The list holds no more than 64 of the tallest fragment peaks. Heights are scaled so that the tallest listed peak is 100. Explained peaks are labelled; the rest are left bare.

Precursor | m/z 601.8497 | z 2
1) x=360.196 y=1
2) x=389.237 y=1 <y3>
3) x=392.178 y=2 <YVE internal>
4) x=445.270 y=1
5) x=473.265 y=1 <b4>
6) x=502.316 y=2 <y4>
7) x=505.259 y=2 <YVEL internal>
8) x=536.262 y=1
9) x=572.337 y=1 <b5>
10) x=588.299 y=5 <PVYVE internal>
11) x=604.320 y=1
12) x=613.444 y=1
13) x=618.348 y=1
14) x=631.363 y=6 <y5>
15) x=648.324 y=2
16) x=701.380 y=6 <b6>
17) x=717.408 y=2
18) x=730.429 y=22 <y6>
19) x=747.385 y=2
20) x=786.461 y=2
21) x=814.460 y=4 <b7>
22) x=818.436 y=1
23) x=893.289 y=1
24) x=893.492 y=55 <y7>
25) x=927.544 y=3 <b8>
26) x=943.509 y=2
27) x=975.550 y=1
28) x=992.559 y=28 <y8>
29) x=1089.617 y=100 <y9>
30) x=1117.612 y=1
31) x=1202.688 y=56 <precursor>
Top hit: LPVYVELLEK [99%]
Mods: none | Formula: C58H95N11O16 | Calculated mass: 1201.6958 Da | Intensity explained: 93% | Bond coverage: 8 of 9 | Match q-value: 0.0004 | Organism: Periconia digitata | Measured neutral mass: 1201.685 Da | Cleavage: one end was not made by the enzyme

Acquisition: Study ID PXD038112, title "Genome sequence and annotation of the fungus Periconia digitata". The sample derives from Periconia digitata. Proteomic data were generated to support genome annotation of the fungus Periconia digitata, grown in several liquid media. Mycelium proteins were extracted sequentially with different buffers and analysed by LC-MS/MS. Sample conditions: strain: Y3 (CNCM I-4278); material: mycelium. Cleavage enzyme: trypsin. Acquisition was done on timsTOF Pro.